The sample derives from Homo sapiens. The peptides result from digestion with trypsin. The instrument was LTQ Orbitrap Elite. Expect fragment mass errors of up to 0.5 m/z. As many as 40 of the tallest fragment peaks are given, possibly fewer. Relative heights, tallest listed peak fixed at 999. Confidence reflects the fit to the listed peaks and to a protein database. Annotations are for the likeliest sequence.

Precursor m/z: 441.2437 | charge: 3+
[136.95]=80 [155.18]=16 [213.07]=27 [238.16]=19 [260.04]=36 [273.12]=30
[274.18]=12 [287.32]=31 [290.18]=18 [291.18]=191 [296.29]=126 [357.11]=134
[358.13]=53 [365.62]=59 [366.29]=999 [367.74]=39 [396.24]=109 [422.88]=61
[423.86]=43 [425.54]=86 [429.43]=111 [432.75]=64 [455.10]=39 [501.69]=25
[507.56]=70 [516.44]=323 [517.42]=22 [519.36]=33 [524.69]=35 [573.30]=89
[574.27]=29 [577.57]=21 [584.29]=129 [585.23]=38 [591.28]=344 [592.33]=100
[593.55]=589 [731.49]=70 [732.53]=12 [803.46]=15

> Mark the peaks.
155.18 = y1 +K(+8), 291.18 = y2 +K(+8), 519.36 = y4 +ID, 731.49 = y6 +PD, 366.29 = y6++, 524.69 = y9++ +TTD, 593.55 = y10++ +H, 396.24 = y10+++, 591.28 = b5, 296.29 = b5++, 803.46 = b7 +PD, 516.44 = b9++ +ID, 273.12 = y2-H2O, 573.30 = b5-H2O, 287.32 = b5-H2O++, 357.11 = b3-H2O or y6-H2O++, 584.29 = b10++ or y10-H2O++, 592.33 = b5 isotope, 732.53 = y6 isotope

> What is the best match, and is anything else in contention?
K(+8)HTTDPDIDK(+8)K(+8) 0.99